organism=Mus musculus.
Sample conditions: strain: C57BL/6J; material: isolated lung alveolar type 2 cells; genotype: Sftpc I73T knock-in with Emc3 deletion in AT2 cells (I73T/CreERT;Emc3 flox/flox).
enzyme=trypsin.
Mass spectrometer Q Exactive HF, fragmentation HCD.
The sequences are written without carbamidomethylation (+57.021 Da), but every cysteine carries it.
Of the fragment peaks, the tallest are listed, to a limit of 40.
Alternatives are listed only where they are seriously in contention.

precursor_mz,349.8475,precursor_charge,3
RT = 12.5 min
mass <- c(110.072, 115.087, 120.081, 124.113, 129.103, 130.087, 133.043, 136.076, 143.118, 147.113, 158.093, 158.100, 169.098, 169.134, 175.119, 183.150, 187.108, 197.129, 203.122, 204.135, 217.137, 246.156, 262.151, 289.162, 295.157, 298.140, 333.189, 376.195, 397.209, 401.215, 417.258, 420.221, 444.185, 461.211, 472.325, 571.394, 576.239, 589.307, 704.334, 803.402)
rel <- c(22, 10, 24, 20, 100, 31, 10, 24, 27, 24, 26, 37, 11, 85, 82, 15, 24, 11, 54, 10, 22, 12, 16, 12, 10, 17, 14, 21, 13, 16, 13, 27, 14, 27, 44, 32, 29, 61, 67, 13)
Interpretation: LMVDGDRNK
Probability: 99%
Chemical formula: C42H74N14O15S
Theoretical neutral mass: 1046.5179 Da
Mass error: +2.7 ppm
Backbone bonds with an ion: 5 of 8
Protein's organism: Mus musculus
Order taken from the database: L1-M2, G5-D6, R7-N8
Labelled peaks: 129.10 y1-H2O, 130.09 y1-NH3, 147.11 y1, 217.14 a2, 295.16 y5^2, 417.26 y3, 444.19 int(DGDR), 589.31 y5, 704.33 y6, 803.40 y7